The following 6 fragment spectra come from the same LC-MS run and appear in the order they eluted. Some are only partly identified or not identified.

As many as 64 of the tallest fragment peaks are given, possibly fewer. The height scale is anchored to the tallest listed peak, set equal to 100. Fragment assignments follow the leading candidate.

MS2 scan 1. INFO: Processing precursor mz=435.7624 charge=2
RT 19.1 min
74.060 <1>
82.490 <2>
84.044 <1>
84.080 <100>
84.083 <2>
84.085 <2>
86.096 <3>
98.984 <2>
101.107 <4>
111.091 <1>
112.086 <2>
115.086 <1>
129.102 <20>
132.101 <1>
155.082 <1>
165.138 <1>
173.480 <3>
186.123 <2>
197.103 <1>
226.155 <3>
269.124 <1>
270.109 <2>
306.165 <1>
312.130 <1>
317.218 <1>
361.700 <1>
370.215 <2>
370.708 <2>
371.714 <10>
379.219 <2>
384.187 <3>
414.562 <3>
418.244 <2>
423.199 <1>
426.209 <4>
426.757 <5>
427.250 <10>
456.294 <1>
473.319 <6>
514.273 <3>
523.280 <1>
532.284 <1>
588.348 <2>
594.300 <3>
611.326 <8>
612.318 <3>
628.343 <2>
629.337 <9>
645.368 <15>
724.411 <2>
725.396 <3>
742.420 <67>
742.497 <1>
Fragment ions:
immonium K-17 84.080
y7 742.420
y6 645.368
y7(2+) 371.714
p-17(2+) 427.250
b6 611.326
y4 473.319
p-18(2+) 426.757
a1 101.107
internal-PGDR 426.209
y7-17 725.396
immonium L/I 86.096
b2 226.155
b6-17 594.300
y7-18 724.411
internal-GK 186.123
immonium R-17 112.086
internal-PGD 270.109
b7(2+) 370.215
y6-17 628.343
y5 588.348
y1 132.101
b6(2+) 306.165
internal-PG 155.082
b7-17(2+) 361.700
y3 317.218
y4-17 456.294
Peptide matches:
1. KPGDRGKL (confidence 0.99)
Precursor error: +2.2 ppm | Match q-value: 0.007 | Protein: Large ribosomal subunit protein uL2 (RPL8, P62917) | Location: 119-126

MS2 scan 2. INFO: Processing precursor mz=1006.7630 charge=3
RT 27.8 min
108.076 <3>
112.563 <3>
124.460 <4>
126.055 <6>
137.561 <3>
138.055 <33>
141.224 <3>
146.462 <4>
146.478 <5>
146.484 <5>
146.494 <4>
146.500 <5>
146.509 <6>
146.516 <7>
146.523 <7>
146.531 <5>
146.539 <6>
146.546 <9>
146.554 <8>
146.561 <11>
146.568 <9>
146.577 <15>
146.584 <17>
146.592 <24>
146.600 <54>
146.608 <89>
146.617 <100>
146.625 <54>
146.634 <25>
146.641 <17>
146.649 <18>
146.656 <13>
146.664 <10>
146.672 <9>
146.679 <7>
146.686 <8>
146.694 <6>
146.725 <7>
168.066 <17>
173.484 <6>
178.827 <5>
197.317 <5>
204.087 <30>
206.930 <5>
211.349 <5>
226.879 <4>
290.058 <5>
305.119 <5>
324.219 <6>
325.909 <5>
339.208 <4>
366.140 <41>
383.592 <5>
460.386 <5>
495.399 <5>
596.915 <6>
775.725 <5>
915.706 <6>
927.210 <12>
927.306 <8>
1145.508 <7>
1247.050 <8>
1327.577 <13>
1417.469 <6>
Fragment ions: none
Peptide matches: no confident match

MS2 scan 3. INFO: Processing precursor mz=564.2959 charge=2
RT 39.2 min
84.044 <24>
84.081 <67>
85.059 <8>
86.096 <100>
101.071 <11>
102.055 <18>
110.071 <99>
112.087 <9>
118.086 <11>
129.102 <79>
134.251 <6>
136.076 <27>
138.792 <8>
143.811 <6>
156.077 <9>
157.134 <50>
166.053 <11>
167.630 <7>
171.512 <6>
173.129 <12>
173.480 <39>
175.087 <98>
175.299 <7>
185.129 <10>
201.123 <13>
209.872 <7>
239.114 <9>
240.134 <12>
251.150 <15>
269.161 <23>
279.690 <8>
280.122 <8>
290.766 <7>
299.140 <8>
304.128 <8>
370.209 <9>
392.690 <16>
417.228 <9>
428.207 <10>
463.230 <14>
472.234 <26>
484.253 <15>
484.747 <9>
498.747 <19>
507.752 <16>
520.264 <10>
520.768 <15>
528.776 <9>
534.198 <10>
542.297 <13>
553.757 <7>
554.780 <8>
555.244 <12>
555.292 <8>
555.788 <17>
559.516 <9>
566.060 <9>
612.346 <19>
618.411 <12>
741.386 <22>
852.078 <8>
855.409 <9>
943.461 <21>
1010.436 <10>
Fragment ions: none
Peptide matches: no reliable match

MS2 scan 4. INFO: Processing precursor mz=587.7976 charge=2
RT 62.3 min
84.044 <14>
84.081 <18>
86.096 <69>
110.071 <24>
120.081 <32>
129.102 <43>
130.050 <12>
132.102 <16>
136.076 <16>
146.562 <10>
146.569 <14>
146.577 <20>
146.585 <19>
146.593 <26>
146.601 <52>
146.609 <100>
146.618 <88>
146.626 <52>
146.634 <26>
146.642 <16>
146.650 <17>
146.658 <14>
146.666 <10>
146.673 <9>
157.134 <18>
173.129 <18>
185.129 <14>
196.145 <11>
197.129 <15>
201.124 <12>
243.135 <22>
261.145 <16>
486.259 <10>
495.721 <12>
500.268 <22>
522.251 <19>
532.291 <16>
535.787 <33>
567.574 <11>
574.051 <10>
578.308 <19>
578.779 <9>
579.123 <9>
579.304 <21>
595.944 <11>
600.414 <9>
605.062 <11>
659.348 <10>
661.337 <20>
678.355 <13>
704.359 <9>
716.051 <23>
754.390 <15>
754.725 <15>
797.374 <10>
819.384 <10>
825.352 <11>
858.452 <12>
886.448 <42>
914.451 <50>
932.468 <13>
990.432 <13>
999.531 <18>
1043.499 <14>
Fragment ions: none
Peptide matches: unknown

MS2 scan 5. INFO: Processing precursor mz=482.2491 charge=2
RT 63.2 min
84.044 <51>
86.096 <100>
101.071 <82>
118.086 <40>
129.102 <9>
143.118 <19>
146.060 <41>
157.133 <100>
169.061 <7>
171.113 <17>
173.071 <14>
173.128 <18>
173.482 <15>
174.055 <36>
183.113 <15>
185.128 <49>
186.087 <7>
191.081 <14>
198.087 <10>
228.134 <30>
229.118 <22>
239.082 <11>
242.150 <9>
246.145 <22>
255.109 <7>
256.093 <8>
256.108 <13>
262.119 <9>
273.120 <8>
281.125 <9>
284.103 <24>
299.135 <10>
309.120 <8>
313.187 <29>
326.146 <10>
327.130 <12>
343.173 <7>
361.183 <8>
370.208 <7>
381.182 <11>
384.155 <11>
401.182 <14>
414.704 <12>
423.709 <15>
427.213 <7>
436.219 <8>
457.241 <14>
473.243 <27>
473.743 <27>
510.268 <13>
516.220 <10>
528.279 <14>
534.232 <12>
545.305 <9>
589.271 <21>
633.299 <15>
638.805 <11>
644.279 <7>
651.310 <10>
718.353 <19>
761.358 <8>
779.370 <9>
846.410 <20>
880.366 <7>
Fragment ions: none
Peptide matches: no peptide assigned

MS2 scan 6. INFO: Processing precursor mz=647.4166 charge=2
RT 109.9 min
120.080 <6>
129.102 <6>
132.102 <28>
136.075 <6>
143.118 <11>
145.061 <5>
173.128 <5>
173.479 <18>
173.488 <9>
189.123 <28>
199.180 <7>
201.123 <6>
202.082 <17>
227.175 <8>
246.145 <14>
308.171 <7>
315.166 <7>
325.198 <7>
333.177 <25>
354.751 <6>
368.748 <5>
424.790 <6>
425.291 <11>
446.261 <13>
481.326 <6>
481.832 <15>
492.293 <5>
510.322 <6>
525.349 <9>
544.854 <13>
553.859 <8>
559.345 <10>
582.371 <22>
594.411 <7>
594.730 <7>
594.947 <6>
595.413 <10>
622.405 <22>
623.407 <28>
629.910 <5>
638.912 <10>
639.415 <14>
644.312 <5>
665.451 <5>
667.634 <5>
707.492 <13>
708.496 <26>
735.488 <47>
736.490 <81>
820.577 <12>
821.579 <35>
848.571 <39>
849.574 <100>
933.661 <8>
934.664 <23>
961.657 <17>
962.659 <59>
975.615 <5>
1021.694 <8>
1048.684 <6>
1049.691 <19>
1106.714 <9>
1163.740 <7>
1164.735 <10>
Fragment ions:
b7 735.488
b8 848.571
y1 132.102
y2 189.123
y4 333.177
b6 622.405
internal-SGG 202.082
b9 961.657
y3 246.145
y5 446.261
a7 707.492
a8 820.577
y6 559.345
a9 933.661
y4-18 315.166
b3-17 308.171
a6 594.411
b3 325.198
b9(2+) 481.326
b10 1048.684
b8(2+) 424.790
b5-17 492.293
Peptide matches:
1. APRALLLLLSGGL (confidence 0.99)
Precursor error: +0.5 ppm | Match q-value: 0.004 | Protein: HLA class I histocompatibility antigen, C alpha chain (HLA-C, P10321) | Location: 5-17

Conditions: Sample from Homo sapiens. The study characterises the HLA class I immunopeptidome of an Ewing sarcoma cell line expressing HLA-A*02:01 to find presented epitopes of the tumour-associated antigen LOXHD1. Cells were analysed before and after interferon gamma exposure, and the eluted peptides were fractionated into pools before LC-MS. Conditions of this sample: run type: fraction series; strain: SK-N-MC expressing HLA-A*02:01; material: cells; health: Ewing sarcoma; treatment: interferon gamma; dose: 100 IU/mL; time: 24 h; extract: HLA class I peptides (bb7.2 immunoprecipitation); fraction: 9. The spectra come from peptides that were not subjected to protease digestion. Fragment spectra were generated by HCD and measured on Orbitrap Fusion.